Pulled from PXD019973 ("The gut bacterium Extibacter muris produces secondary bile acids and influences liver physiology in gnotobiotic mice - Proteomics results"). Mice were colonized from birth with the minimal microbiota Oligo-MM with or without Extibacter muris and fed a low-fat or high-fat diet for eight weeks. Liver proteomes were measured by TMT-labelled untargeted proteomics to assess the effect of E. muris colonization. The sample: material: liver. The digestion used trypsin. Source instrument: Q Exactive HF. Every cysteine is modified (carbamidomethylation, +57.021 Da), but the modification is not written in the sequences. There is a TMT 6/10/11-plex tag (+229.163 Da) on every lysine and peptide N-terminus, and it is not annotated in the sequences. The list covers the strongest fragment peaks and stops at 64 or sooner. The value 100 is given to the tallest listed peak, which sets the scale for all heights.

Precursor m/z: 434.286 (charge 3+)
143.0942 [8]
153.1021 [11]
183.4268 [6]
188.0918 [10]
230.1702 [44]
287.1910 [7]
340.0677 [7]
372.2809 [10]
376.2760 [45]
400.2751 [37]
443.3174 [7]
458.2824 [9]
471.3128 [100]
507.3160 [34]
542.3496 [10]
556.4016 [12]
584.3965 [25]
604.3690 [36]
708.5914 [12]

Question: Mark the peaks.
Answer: y1 (376.2760); y2 (507.3160); y3 (604.3690); b1 (287.1910); b2 (400.2751); b3 (471.3128); b4 (584.3965); a2 (372.2809); a3 (443.3174); a4 (556.4016); cleaved tag (230.1702)

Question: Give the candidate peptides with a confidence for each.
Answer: GIAIIPMK (prob. 99%)

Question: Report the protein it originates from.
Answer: Aldehyde oxidase 3 (Aox3, G3X982), residues 1002 to 1009.

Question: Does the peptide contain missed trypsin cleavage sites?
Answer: None present.

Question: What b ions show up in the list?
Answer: b1, b2, b3 and b4.

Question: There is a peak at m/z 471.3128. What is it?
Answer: m/z 471.3128 represents b3, namely the first 3 residues (GIA), charge 1+.